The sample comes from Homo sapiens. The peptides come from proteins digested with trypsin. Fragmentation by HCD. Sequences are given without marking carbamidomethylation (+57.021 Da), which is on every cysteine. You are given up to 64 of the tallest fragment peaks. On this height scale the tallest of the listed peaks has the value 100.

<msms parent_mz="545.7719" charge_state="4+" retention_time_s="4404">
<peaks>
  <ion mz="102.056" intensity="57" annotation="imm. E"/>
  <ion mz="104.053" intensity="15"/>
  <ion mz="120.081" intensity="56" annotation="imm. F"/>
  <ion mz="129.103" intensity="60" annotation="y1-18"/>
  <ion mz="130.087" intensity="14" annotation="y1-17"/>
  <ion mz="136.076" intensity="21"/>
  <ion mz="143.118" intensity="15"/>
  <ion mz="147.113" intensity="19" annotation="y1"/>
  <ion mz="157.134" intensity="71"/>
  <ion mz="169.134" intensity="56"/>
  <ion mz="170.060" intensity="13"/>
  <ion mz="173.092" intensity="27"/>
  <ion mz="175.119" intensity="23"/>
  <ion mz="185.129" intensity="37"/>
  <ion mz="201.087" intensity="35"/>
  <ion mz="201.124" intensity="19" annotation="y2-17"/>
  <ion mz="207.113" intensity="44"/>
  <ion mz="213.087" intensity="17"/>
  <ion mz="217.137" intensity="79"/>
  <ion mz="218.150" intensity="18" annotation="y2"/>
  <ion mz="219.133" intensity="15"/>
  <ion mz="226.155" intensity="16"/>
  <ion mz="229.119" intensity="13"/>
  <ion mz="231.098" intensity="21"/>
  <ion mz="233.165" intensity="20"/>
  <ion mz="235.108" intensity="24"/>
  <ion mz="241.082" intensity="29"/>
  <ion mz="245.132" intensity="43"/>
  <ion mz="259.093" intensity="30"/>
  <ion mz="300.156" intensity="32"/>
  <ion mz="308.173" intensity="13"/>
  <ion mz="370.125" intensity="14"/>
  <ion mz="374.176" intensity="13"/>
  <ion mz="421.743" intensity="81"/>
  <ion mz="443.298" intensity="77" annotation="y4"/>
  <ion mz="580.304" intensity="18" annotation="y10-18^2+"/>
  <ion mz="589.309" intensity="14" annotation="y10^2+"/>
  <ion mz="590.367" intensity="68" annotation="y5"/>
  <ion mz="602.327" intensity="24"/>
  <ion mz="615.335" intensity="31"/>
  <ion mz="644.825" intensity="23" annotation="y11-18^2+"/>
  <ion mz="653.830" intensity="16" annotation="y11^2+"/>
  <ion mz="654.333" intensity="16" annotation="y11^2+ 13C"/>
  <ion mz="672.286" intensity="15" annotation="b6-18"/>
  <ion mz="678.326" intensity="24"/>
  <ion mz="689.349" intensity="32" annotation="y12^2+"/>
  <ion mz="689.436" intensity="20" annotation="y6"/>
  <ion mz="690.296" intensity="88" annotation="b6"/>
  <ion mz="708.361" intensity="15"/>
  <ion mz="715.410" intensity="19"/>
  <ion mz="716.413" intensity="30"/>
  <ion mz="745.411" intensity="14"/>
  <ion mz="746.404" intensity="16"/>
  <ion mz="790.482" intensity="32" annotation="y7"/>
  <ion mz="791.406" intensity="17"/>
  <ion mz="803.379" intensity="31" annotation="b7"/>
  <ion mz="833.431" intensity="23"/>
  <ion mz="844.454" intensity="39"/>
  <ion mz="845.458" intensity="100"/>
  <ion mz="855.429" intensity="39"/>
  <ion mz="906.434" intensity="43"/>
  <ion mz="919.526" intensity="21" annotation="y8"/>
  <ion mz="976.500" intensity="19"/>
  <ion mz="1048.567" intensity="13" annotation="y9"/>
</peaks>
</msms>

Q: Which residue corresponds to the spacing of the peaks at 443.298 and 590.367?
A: The gap is 147.069, which matches phenylalanine (F), residue mass 147.068.

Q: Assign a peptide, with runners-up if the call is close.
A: SDKTEEIAEEEETVFPKAK
Est. probability: 99%
Could also be: none found

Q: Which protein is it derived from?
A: Nucleolar RNA helicase 2 (DDX21, Q9NR30), residues 38 to 56.